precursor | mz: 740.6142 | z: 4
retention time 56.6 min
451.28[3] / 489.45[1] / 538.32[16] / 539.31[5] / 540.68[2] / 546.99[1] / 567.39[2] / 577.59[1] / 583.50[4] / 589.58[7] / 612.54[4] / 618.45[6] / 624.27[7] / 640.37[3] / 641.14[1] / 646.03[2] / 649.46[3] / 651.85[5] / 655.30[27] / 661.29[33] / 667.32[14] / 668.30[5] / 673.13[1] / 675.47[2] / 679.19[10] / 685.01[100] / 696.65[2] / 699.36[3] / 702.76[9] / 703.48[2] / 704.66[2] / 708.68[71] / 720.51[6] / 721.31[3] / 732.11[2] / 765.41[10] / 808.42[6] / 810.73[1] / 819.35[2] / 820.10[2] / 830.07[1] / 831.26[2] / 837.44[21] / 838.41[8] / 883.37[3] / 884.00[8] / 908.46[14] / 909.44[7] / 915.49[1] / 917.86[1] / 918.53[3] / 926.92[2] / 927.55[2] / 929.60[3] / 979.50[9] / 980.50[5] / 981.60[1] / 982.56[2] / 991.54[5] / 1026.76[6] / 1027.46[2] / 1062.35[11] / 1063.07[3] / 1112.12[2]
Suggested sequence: [TMT6plex]-TVHQNSVFHC[Carbamidomethyl]PTQSQAAVAESFER
Match probability: 0.99
Modified residues: a TMT 6/10/11-plex tag on the N-terminus and carbamidomethylation on C10
Theoretical neutral mass: 2958.4245 Da
Error: +1.1 ppm
Intensity explained: 59%
Backbone bonds with an ion: 8 of 23
Source protein: Kynurenine--oxoglutarate transaminase 1 (KYAT1, Q16773)
Position in protein: 271-294
Protein's organism: Homo sapiens
Observed mass: 2958.428 Da
Ions assigned:
451.28,y3+
538.32,y4+
667.32,y5+
837.44,y7+
908.46,y8+
979.50,y9+
640.37,b9++
883.37,b13++
1026.76,b16++
685.01,b16+++
1062.35,b17++
708.68,b17+++
765.41,b19+++
668.30,y5+ iso1
838.41,y7+ iso1
980.50,y9+ iso1

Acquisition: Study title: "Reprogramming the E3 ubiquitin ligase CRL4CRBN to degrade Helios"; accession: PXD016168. The sample is from Homo sapiens. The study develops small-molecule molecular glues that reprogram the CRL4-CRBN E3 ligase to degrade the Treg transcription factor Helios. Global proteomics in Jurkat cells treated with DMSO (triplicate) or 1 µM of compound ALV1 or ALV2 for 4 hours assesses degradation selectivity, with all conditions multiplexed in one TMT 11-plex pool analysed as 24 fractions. The sample: run type: fraction series; strain: Jurkat; material: cells; health: T-cell acute lymphoblastic leukemia cell line; time: 4 hours; tmt channels: vehicle (DMSO) x3, ALV1 1 µM, ALV2 1 µM; fraction: 6. Proteins were subjected to digestion with trypsin. Spectra from Orbitrap Fusion Lumos, fragmentation method CID. MS2 resolution: low (0.5 m/z tolerance).